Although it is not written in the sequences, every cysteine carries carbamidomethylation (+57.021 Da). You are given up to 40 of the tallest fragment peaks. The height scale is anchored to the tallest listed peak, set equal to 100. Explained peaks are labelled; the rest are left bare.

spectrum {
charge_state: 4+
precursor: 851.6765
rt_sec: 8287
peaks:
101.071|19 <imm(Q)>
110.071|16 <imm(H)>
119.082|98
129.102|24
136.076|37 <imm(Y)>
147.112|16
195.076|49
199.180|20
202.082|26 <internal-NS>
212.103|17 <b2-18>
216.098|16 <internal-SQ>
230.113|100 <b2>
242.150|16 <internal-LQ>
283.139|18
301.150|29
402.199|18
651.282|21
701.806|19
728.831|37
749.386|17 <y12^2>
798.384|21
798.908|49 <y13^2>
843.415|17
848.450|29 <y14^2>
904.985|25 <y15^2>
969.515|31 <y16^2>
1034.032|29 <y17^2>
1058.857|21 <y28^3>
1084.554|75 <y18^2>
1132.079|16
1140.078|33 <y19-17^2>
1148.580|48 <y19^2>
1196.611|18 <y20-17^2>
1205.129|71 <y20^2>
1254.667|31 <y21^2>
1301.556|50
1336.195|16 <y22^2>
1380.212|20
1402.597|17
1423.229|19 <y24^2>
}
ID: TQGGSQSSYVLQTEELVVNKQQRETKNSHQ 90%
Error: +0.1 ppm
Backbone bonds with an ion: 13 of 29
Protein's organism: Homo sapiens
Residues whose order the peaks leave open: T1-Q2, G3-Q6, N19-Q30

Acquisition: This sample is of Homo sapiens origin. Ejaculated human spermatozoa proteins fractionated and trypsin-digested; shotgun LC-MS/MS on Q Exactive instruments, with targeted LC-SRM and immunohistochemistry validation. Recorded for this sample: material: ejaculated spermatozoa. Precursor fragmentation: HCD.